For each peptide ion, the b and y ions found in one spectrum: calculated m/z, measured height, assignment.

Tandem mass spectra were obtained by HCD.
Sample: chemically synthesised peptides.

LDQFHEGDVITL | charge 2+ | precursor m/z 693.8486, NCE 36
<peaks>
132.102: I = 20.2 y1
229.118: I = 5.1 b2
233.150: I = 77.1 y2
346.234: I = 1.0 y3
357.177: I = 9.0 b3
471.701: I = 5.2 b8^2+
504.245: I = 3.4 b4
628.301: I = 0.8 b11^2+
641.304: I = 19.9 b5
770.347: I = 26.9 b6
827.368: I = 6.2 b7
942.395: I = 100.0 b8
1041.464: I = 60.2 b9
1154.548: I = 10.4 b10
</peaks>

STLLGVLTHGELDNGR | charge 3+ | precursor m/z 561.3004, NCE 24
<peaks>
175.119: I = 0.3 y1
189.087: I = 10.6 b2
232.140: I = 0.1 y2
287.651: I = 0.1 y5^2+
302.171: I = 13.3 b3
346.183: I = 2.8 y3
415.255: I = 4.5 b4
449.212: I = 3.9 y8^2+
461.210: I = 1.1 y4
472.277: I = 0.6 b5
490.282: I = 0.4 b10^2+
499.736: I = 5.1 y9^2+
554.803: I = 0.2 b11^2+
556.278: I = 9.8 y10^2+
571.345: I = 0.6 b6
574.294: I = 1.5 y5
605.812: I = 7.4 y11^2+
634.323: I = 100.0 y12^2+
684.429: I = 0.2 b7
690.865: I = 59.1 y13^2+
703.337: I = 0.6 y6
747.407: I = 37.8 y14^2+
760.358: I = 4.5 y7
797.931: I = 1.1 y15^2+
897.417: I = 2.4 y8
998.465: I = 1.6 y9
1108.600: I = 0.2 b11
1111.549: I = 0.6 y10
</peaks>

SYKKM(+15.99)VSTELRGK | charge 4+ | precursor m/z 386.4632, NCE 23
<peaks>
147.113: I = 2.2 y1
204.134: I = 1.1 y2
237.163: I = 69.7 y4^2+
251.103: I = 7.7 b2
254.150: I = 1.1 b4^2+
301.685: I = 2.1 y5^2+
327.668: I = 4.4 b5^2+
346.187: I = 3.8 y9^3+
352.208: I = 9.9 y6^2+
360.235: I = 3.0 y3
377.202: I = 4.9 b6^2+
388.885: I = 11.2 y10^3+
395.725: I = 29.0 y7^2+
420.718: I = 1.2 b7^2+
431.583: I = 100.0 y11^3+
445.259: I = 13.1 y8^2+
447.239: I = 2.4 b11^3+
466.247: I = 4.4 b12^3+
471.242: I = 2.8 b8^2+
473.319: I = 5.3 y4
485.938: I = 43.9 y12^3+
507.293: I = 3.4 b4
518.776: I = 3.4 y9^2+
535.763: I = 14.5 b9^2+
582.824: I = 6.5 y10^2+
602.362: I = 4.6 y5
646.871: I = 0.8 y11^2+
654.328: I = 0.7 b5
703.410: I = 3.2 y6
753.396: I = 0.7 b6
790.442: I = 1.6 y7
</peaks>

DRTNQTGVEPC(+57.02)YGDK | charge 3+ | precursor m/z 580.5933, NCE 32
<peaks>
147.113: I = 5.0 y1
244.117: I = 1.4 b4^2+
262.140: I = 2.8 y2
272.135: I = 2.6 b2
308.146: I = 5.6 b5^2+
319.161: I = 11.1 y3
321.631: I = 1.0 y5^2+
358.670: I = 2.9 b6^2+
370.158: I = 26.8 y6^2+
373.183: I = 2.6 b3
387.180: I = 3.6 b7^2+
436.715: I = 1.5 b8^2+
482.225: I = 18.6 y4
484.213: I = 0.9 y8^2+
487.226: I = 12.1 b4
615.284: I = 21.1 b5
642.255: I = 14.0 y5
716.332: I = 10.5 b6
739.308: I = 100.0 y6
773.354: I = 58.6 b7
868.351: I = 24.9 y7
872.422: I = 20.8 b8
967.419: I = 7.2 y8
1001.465: I = 13.4 b9
1024.440: I = 18.6 y9
1125.488: I = 4.2 y10
</peaks>

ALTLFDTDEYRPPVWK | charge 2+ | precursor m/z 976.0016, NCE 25
<peaks>
147.113: I = 7.8 y1
185.128: I = 13.9 b2
286.176: I = 52.0 b3
333.192: I = 41.1 y2
399.260: I = 18.5 b4
529.313: I = 5.3 y4
546.329: I = 10.5 b5
626.366: I = 100.0 y5
645.828: I = 11.2 y10^2+
661.356: I = 15.3 b6
762.403: I = 5.6 b7
776.875: I = 24.7 y12^2+
782.467: I = 24.5 y6
809.909: I = 6.3 b14^2+
833.417: I = 33.7 y13^2+
877.430: I = 14.2 b8
883.941: I = 67.2 y14^2+
940.483: I = 8.6 y15^2+
945.531: I = 24.4 y7
1006.473: I = 8.1 b9
1074.573: I = 28.8 y8
1169.536: I = 6.5 b10
1189.600: I = 22.4 y9
1290.648: I = 46.8 y10
1325.637: I = 73.8 b11
1405.675: I = 57.8 y11
1552.743: I = 53.0 y12
1618.811: I = 19.1 b14
1665.827: I = 7.0 y13
</peaks>

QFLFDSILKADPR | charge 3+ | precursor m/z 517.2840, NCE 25
<peaks>
175.119: I = 1.3 y1
272.172: I = 100.0 y2
276.134: I = 3.4 b2
293.669: I = 0.7 y5^2+
350.211: I = 0.5 y6^2+
387.199: I = 0.2 y3
389.218: I = 1.9 b3
450.269: I = 1.5 y8^2+
458.236: I = 0.9 y4
507.783: I = 5.4 y9^2+
581.317: I = 12.3 y10^2+
582.327: I = 2.0 b10^2+
586.331: I = 1.5 y5
637.859: I = 5.1 y11^2+
639.840: I = 4.2 b11^2+
651.314: I = 0.2 b5
699.415: I = 0.8 y6
711.393: I = 1.1 y12^2+
851.430: I = 0.2 b7
964.514: I = 0.4 b8
</peaks>

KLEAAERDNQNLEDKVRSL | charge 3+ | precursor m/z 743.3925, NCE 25
<peaks>
242.186: I = 8.4 b2
301.703: I = 3.2 y5^2+
371.229: I = 9.2 b3
457.241: I = 5.3 b8^2+
474.303: I = 3.5 y4
513.303: I = 3.7 b5
578.291: I = 5.8 b10^2+
602.398: I = 23.7 y5
635.313: I = 11.1 b11^2+
658.352: I = 9.4 y11^2+
691.855: I = 15.9 b12^2+
717.425: I = 16.4 y6
756.376: I = 8.1 b13^2+
793.916: I = 9.9 y13^2+
813.890: I = 27.5 b14^2+
846.468: I = 18.6 y7
858.437: I = 9.6 y14^2+
893.956: I = 15.9 y15^2+
913.474: I = 6.5 b8
927.471: I = 4.8 b16^2+
929.474: I = 41.8 y16^2+
959.552: I = 5.1 y8
993.996: I = 100.0 y17^2+
1050.538: I = 73.4 y18^2+
1073.595: I = 3.8 y9
</peaks>

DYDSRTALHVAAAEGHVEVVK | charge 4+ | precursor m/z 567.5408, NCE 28
<peaks>
147.113: I = 39.7 y1
173.128: I = 1.1 y3^2+
246.181: I = 11.6 y2
279.098: I = 5.9 b2
345.250: I = 6.8 y3
355.713: I = 13.5 y6^2+
384.224: I = 44.2 y7^2+
394.124: I = 2.3 b3
448.745: I = 1.5 y8^2+
449.246: I = 35.5 y13^3+
474.292: I = 17.3 y4
484.264: I = 17.4 y9^2+
486.940: I = 4.8 y14^3+
519.783: I = 21.7 y10^2+
530.246: I = 100.0 b9^2+
555.301: I = 78.0 y11^2+
565.601: I = 35.1 b16^3+
573.361: I = 31.9 y5
579.781: I = 42.9 b10^2+
596.336: I = 1.6 y17^3+
598.624: I = 10.4 b17^3+
604.835: I = 39.5 y12^2+
615.299: I = 26.8 b11^2+
625.346: I = 8.1 y18^3+
641.638: I = 71.3 b18^3+
650.818: I = 24.3 b12^2+
663.689: I = 22.3 y19^3+
673.365: I = 12.6 y13^2+
674.661: I = 39.7 b19^3+
686.336: I = 14.5 b13^2+
707.684: I = 5.0 b20^3+
750.857: I = 24.9 b14^2+
767.441: I = 13.4 y7
779.368: I = 21.9 b15^2+
809.342: I = 13.3 b7
847.898: I = 9.6 b16^2+
896.484: I = 7.8 y8
922.427: I = 59.1 b8
961.953: I = 5.2 b18^2+
967.521: I = 6.5 y9
1011.487: I = 6.5 b19^2+
1038.558: I = 7.0 y10
1059.485: I = 2.5 b9
1109.595: I = 6.6 y11
</peaks>

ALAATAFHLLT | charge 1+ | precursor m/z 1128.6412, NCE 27
<peaks>
185.128: I = 0.6 b2
256.166: I = 1.1 b3
327.203: I = 1.0 b4
428.250: I = 2.3 b5
483.293: I = 33.2 y4
499.287: I = 7.5 b6
630.361: I = 12.6 y5
646.356: I = 10.6 b7
701.398: I = 4.9 y6
783.415: I = 63.3 b8
802.446: I = 5.7 y7
873.483: I = 4.2 y8
896.499: I = 100.0 b9
944.520: I = 3.8 y9
1009.583: I = 91.8 b10
</peaks>

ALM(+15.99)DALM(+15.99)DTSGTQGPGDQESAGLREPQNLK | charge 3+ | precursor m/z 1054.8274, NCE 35
<peaks>
147.113: I = 20.8 y1
185.128: I = 48.4 b2
260.197: I = 12.4 y2
332.164: I = 30.0 b3
374.240: I = 27.7 y3
447.191: I = 70.0 b4
518.228: I = 63.3 b5
599.351: I = 74.9 y5
631.312: I = 24.3 b6
728.394: I = 16.9 y6
735.389: I = 30.6 y13^2+
869.940: I = 89.3 y16^2+
898.450: I = 100.0 y17^2+
962.480: I = 17.5 y18^2+
1041.514: I = 24.0 y20^2+
1085.030: I = 48.4 y21^2+
1125.637: I = 25.1 y10
1135.554: I = 37.9 y22^2+
1193.068: I = 33.3 y23^2+
1212.670: I = 47.7 y11
1266.585: I = 21.6 y24^2+
1341.712: I = 26.9 y12
1469.771: I = 36.6 y13
1738.872: I = 22.9 y16
1795.893: I = 24.4 y17
</peaks>

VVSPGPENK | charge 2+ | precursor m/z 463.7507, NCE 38
<peaks>
147.113: I = 20.4 y1
199.144: I = 86.8 b2
261.156: I = 23.4 y2
321.166: I = 87.3 y6^2+
364.682: I = 16.5 y7^2+
487.251: I = 47.4 y4
544.273: I = 86.2 y5
641.325: I = 95.8 y6
728.357: I = 100.0 y7
</peaks>

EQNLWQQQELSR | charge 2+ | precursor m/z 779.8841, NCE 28
<peaks>
175.119: I = 6.3 y1
258.108: I = 20.2 b2
262.151: I = 18.3 y2
372.151: I = 21.6 b3
375.235: I = 14.0 y3
444.730: I = 1.0 y7^2+
485.235: I = 16.4 b4
504.278: I = 15.5 y4
537.770: I = 6.0 y8^2+
594.312: I = 2.1 y9^2+
632.336: I = 24.6 y5
651.333: I = 2.8 y10^2+
671.315: I = 7.7 b5
715.363: I = 0.4 y11^2+
760.395: I = 44.6 y6
799.373: I = 3.1 b6
888.453: I = 85.1 y7
927.432: I = 1.9 b7
1055.490: I = 0.9 b8
1074.533: I = 100.0 y8
1184.533: I = 1.1 b9
1187.617: I = 17.1 y9
1297.617: I = 0.5 b10
1301.660: I = 24.4 y10
</peaks>